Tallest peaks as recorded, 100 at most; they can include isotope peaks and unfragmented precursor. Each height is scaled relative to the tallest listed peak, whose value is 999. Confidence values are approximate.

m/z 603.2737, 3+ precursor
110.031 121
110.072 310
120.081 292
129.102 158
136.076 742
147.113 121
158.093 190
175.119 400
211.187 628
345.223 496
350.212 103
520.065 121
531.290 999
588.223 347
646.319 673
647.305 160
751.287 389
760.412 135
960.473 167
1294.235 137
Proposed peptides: {"MDHGFYPSNLDGEGLR": "probable, 90%"}
Mods: none
Chemical formula: C78H114N22O26S
Calculated mass: 1806.7995 Da
Bond coverage: 7 of 15
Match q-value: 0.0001
Protein match: 6,7-dimethyl-8-ribityllumazine synthase (ribH, Q0K7T9)
Location: 1-16
Species: Cupriavidus necator
Ions assigned:
  175.119 y1
  345.223 y3
  531.290 y5
  646.319 y6
  960.473 y9
  588.223 b5
  751.287 b6
  158.093 y1-NH3
  110.072 immonium H
  120.081 immonium F
  136.076 immonium Y

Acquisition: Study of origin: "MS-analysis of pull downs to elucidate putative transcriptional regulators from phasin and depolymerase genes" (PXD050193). This sample is of Cupriavidus necator H16 origin. The sample: strain: Re2058/pCB113 (derived from H16); material: promoter pull-down eluate from crude protein extract; medium: mineral salts medium with canola oil and urea; treatment: promoter DNA pull-down. The proteins had been digested by trypsin. Instrument used: Q Exactive HF. These are deconvoluted peaks, so an ion of higher charge, the precursor included, can appear at its 1+ m/z.